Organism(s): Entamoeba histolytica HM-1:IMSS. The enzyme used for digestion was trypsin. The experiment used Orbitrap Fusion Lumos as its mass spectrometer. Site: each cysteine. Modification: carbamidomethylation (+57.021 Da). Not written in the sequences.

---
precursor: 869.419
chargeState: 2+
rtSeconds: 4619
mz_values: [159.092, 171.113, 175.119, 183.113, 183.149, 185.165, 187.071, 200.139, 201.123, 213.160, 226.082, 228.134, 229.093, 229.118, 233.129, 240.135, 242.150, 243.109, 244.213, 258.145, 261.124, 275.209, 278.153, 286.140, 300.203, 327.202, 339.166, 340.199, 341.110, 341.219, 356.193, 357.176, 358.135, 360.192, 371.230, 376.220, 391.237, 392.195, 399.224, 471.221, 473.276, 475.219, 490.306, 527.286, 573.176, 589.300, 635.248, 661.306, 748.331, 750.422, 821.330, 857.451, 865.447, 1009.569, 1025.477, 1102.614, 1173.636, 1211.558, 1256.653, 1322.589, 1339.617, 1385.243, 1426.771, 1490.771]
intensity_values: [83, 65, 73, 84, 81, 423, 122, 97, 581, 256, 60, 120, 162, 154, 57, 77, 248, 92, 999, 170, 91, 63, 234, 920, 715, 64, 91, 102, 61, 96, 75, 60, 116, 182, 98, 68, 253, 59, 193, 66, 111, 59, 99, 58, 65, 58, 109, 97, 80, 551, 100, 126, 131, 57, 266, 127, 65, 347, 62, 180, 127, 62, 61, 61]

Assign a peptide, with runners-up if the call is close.
ADVIQWCDPYVIMK
Conf.: 99%
Competing matches: none found

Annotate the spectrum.
159.092  Imm-W
187.071  b2
258.145  a3
261.124  y2-NH3
278.153  y2
286.140  b3
341.219  internal-VIQ
360.192  internal-PYV
371.230  a4
376.220  internal-YVI
391.237  y3
399.224  b4
473.276  y4-NH3
475.219  internal-DPYV
490.306  y4
527.286  b5
661.306  y10-H2O 2+
750.422  y6
865.447  y7
1025.477  y8
1211.558  y9
1322.589  y10-NH3
1339.617  y10

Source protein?
C2 domain containing protein (EHI_069950, C4MA60), residues 14 to 27.